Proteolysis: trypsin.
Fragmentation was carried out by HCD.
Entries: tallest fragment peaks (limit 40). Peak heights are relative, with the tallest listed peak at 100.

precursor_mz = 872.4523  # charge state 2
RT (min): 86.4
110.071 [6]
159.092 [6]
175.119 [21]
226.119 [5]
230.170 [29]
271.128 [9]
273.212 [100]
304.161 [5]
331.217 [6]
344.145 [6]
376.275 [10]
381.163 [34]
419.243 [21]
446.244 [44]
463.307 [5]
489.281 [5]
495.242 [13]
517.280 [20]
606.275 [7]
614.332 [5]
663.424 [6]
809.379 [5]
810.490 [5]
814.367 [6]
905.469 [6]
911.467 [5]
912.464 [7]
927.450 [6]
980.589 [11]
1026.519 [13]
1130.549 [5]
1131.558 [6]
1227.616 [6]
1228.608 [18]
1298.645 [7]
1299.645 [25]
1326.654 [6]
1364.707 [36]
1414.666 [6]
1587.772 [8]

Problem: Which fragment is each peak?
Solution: 175.119 [y1 +R]; 419.243 [y3 +IM]; 1227.616 [y10]; 1298.645 [y11 +A]; 331.217 [b1 +[TMT6plex]-T]; 446.244 [b2 +D]; 517.280 [b3 +A]; 614.332 [b4 +P]; 911.467 [b7 +PEA]; 489.281 [a3]; 159.092 [immonium W]; 230.170 [whole tag]

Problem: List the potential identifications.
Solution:
- [TMT6plex]-TDAPPEALWDIMR - 0.99

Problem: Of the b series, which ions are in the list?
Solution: b1, b2, b3, b4 and b7.

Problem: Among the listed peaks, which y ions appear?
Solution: y1, y3, y10 and y11.